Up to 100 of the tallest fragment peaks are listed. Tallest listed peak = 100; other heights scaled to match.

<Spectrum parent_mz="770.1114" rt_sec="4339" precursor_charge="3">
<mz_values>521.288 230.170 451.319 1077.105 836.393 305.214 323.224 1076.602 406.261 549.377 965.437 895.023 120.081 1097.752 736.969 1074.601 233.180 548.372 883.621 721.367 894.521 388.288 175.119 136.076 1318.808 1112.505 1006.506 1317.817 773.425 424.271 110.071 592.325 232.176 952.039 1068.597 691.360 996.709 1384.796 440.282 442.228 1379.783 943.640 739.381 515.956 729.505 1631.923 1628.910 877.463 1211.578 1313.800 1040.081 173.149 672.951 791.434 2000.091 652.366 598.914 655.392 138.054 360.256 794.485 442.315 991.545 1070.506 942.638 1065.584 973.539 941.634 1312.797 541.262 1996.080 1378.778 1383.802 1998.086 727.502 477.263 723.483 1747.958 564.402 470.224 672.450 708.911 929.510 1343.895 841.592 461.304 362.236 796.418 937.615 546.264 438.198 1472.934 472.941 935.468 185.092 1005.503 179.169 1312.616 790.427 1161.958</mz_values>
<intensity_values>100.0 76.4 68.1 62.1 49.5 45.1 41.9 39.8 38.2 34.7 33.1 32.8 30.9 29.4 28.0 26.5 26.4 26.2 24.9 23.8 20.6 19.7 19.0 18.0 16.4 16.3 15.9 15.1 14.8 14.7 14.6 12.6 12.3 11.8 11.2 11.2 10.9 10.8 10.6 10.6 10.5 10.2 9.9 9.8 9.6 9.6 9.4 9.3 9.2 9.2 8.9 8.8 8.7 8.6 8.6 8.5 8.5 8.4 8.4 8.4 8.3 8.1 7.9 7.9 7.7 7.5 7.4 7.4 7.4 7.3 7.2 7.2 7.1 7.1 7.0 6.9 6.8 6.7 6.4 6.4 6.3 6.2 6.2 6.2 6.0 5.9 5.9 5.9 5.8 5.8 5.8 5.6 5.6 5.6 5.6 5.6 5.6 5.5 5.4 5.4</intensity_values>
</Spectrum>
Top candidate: (tmtpro)-TN(deam)AEN(deam)EFVTIK(tmtpro)K(tmtpro) [99%]
Formula: C85[13C]21H173N17[15N]6O32
Theoretical neutral mass: 2307.3144 Da
Error: -0.9 ppm
Backbone bonds with an ion: 11 of 11
Neutral mass: 2307.312 Da
Residues the ladder does not order: none
Ions assigned:
- 120.081: immonium F
- 305.214: whole tag
- 406.261: b1
- 442.315: y2^2
- 451.319: y1
- 521.288: b2
- 549.377: y4^2
- 592.325: b3
- 598.914: y5^2
- 672.450: y6^2
- 672.951: y6^2 13C
- 721.367: b4
- 736.969: y7^2
- 794.485: y8^2
- 836.393: b5
- 883.621: y2
- 894.521: y10^2
- 895.023: y10^2 13C
- 929.510: b11^2
- 952.039: y11^2
- 965.437: b6
- 996.709: y3
- 1097.752: y4
- 1112.505: b7
- 1211.578: b8
- 1312.616: b9
- 1343.895: y6
- 1472.934: y7

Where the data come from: The sample was obtained from Homo sapiens. Enzyme used for proteolysis: trypsin. The mass spectrometer used was Orbitrap Exploris 480, with HCD as the fragmentation method.